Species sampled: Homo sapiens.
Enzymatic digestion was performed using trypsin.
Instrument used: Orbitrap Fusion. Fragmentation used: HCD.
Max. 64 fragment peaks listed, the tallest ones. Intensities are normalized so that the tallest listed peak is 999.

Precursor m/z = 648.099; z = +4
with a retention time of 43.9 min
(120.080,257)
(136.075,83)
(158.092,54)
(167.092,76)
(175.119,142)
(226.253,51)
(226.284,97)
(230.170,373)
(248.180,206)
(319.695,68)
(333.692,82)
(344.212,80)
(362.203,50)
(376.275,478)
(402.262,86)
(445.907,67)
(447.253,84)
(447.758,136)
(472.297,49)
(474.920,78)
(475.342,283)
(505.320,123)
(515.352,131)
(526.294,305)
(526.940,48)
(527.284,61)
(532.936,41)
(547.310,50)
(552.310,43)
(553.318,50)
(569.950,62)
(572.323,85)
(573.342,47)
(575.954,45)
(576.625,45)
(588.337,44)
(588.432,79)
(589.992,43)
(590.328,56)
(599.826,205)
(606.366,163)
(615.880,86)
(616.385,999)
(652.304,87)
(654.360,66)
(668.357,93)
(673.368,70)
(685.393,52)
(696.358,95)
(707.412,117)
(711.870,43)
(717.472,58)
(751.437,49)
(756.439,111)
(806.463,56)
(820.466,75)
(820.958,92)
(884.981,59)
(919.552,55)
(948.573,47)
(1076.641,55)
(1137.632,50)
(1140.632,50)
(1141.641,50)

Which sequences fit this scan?
(tmt)-K(tmt)EGYDFHSSSEFEIVK(tmt) (prob. 0.99)

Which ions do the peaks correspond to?
120.080: imm. F | 136.075: imm. Y | 230.170: intact tag | 376.275: y1 | 445.907: b7^3+ | 474.920: b8^3+ | 475.342: y2 | 526.294: b5^2+ | 532.936: b10^3+ | 575.954: b11^3+ | 588.432: y3 | 599.826: b6^2+ | 668.357: b7^2+ | 711.870: b8^2+ | 717.472: y4

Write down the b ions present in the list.
b5, b6, b7, b8, b10 and b11.

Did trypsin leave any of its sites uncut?
Yes; the enzyme missed 1, after K1.

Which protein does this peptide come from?
Alpha-centractin (ACTR1A, P61163), residues 200 to 215.